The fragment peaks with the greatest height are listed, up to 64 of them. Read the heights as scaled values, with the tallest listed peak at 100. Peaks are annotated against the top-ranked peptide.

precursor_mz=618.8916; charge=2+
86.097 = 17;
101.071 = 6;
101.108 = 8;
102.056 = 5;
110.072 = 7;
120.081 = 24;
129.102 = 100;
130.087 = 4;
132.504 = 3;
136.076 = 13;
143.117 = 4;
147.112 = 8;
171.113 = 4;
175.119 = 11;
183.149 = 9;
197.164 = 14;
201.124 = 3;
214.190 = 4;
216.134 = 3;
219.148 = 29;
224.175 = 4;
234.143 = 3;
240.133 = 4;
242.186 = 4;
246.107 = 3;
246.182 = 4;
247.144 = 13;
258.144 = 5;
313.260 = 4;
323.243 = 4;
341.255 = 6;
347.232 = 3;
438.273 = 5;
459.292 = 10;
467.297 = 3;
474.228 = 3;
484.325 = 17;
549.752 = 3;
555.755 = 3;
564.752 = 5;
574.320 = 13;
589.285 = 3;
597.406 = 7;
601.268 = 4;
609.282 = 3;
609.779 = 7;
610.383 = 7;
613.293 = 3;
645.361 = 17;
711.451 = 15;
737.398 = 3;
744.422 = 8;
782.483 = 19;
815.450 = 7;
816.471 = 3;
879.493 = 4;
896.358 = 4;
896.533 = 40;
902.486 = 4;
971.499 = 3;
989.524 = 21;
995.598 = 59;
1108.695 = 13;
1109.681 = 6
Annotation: 175.119 -> y1 +R, 484.325 -> y4 +PIV, 597.406 -> y5 +L, 711.451 -> y6 +N, 782.483 -> y7 +A, 896.533 -> y8 +N, 995.598 -> y9 +V, 1108.695 -> y10 +I, 242.186 -> b2 +KI, 341.255 -> b3 +V, 467.297 -> y4-17, 879.493 -> y8-17, 224.175 -> b2-18, 323.243 -> b3-18, 438.273 -> b4-17, 101.108 -> a1, 214.190 -> a2, 313.260 -> a3, 610.383 -> precursor-17^2, 86.097 -> imm L/I
Likeliest peptide: KIVNANLPIVR (prob. 99%)
Calculated mass: 1235.7714 Da
Precursor mass error: -2.2 ppm
Cleavages seen: 8 of 10
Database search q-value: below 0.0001
Precursor neutral mass: 1235.769 Da

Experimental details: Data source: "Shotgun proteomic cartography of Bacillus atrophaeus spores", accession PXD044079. This one is from Bacillus atrophaeus ATCC 9372. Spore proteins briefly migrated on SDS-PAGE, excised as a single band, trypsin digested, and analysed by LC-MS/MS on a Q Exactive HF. Sample details: strain: ATCC 9372; material: spores; extract: SDS-PAGE single band, trypsin digest. Protease for the digest: trypsin. Analysis was carried out on Q Exactive HF.